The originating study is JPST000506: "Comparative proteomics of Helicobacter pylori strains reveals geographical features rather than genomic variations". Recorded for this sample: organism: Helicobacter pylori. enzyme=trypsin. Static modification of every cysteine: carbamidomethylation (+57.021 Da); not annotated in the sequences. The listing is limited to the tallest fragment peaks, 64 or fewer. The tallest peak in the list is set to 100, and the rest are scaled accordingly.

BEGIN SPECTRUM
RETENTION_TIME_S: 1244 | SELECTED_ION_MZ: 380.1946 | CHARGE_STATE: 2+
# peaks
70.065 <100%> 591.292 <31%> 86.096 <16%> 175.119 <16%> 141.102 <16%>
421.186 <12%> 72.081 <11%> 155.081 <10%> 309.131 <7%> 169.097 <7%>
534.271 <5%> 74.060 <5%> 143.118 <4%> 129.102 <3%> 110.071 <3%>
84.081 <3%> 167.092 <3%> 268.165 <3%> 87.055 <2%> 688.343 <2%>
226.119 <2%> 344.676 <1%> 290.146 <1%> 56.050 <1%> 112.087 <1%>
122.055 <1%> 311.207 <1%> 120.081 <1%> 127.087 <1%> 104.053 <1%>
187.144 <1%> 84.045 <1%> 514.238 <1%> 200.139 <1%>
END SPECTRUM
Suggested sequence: APGIMDR
Confidence in the match: confident
Mods: none; Chemical formula: C31H54N10O10S; Precursor mass error: +0.2 ppm; Backbone bonds with an ion: 6 of 6; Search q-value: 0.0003; Precursor neutral mass: 758.375 Da; Order taken from the database: none
Peak assignments: y(1) = 175.119; y(2) = 290.146; y(3) = 421.186; y(4) = 534.271; y(5) = 591.292; y(6) = 688.343; y(6)++ = 344.676; b(2) = 169.097; b(3) = 226.119; a(2) = 141.102; internal PG-CO = 127.087; internal PG = 155.081; internal PGI = 268.165; P immonium = 70.065; L/I immonium = 86.096; M immonium = 104.053; R-NH3 immonium = 112.087